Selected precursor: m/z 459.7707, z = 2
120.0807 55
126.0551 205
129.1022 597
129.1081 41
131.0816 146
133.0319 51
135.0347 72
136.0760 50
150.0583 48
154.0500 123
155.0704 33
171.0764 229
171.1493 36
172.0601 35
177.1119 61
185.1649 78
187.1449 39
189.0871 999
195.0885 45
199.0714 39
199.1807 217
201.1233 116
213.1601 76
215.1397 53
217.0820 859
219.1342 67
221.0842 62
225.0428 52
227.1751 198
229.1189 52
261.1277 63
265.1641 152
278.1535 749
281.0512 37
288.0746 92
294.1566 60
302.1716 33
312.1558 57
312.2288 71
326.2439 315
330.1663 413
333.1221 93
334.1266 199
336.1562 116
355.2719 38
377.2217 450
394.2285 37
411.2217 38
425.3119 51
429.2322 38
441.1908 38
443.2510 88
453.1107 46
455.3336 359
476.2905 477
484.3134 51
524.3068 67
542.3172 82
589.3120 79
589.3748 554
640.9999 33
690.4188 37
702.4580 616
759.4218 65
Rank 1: SELLVVKM
Conf.: near certain, 99%
Close rivals: none close
Molecular formula: C41H75N9O12S | Error: +1.4 ppm | Intensity explained: 63% | Cleavages seen: 6 of 7 | Source protein: Obscurin-like protein 1 (OBSL1, O75147) | Species: Homo sapiens | Residues whose order the peaks leave open: S1-E2
Interpreted peaks: 150.0583 [y(1)], 185.1649 [int LV-CO], 189.0871 [a(2)], 199.0714 [b(2)-H2O], 199.1807 [int LL-CO], 213.1601 [int LV], 217.0820 [b(2)], 227.1751 [int LL], 261.1277 [y(2)-NH3], 278.1535 [y(2)], 302.1716 [a(3)], 312.1558 [b(3)-H2O], 312.2288 [int LVV], 326.2439 [int LLV], 330.1663 [b(3)], 377.2217 [y(3)], 425.3119 [int LLVV], 443.2510 [b(4)], 476.2905 [y(4)], 524.3068 [b(5)-H2O], 542.3172 [b(5)], 589.3748 [y(5)], 702.4580 [y(6)]

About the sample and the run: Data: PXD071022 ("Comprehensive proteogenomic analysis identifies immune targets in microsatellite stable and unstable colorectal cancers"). The origin of the sample is Homo sapiens. Sample conditions: material: primary tumor tissue (large intestine); clinical group: colorectal adenocarcinoma; extract: HLA class I peptides (W6/32 immunoprecipitation). Digestion enzyme: none used. Acquisition was done on Orbitrap Ascend.